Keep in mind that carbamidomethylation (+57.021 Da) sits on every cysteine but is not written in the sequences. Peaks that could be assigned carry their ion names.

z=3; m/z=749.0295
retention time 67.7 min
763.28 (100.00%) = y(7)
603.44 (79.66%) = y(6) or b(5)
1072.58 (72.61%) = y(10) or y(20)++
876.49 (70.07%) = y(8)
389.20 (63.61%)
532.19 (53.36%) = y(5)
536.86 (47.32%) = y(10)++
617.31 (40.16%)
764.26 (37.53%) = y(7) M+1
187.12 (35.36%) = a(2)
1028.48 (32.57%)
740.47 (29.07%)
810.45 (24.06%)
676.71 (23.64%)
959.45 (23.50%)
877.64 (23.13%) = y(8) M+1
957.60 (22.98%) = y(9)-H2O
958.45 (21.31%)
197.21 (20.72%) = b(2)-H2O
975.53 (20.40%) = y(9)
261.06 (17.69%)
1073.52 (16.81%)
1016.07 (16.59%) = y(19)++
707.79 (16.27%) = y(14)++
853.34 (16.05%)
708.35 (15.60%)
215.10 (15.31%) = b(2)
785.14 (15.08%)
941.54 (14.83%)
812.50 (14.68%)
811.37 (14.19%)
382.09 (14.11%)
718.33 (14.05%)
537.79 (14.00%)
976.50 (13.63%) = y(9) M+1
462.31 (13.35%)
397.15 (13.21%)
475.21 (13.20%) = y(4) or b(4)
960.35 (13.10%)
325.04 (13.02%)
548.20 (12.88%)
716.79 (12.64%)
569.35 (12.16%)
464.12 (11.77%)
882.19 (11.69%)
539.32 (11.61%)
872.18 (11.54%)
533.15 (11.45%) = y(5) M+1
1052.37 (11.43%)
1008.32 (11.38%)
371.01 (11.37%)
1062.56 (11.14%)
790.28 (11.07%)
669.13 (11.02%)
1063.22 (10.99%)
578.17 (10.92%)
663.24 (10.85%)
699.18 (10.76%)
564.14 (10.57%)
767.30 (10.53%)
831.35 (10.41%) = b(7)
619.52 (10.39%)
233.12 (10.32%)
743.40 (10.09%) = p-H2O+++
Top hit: TIPYQPMPASSPVICAGGQDR
Probability correct: 90%
PTMs: only the fixed ones
Molecular formula: C96H153N27O31S2
Monoisotopic mass: 2244.0667 Da
Matched intensity: 49%
Cleavages seen: 7 of 20
Residues the ladder does not order: T1-I2, P3-M7, P8-S11, C15-A16, G17-R21

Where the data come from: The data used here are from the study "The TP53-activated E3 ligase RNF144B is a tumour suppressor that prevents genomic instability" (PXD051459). This sample is of Mus musculus origin. Recorded for this sample: material: oncogene-expressing (E1A, HRas G12V) mouse embryonic fibroblasts; genotype: control shRNA (Renilla); medium: DMEM with 10% FBS. The enzyme used for digestion was trypsin. Run on Orbitrap Eclipse, fragmented with HCD. Fragments were measured at unit resolution, so match them within 0.5 m/z.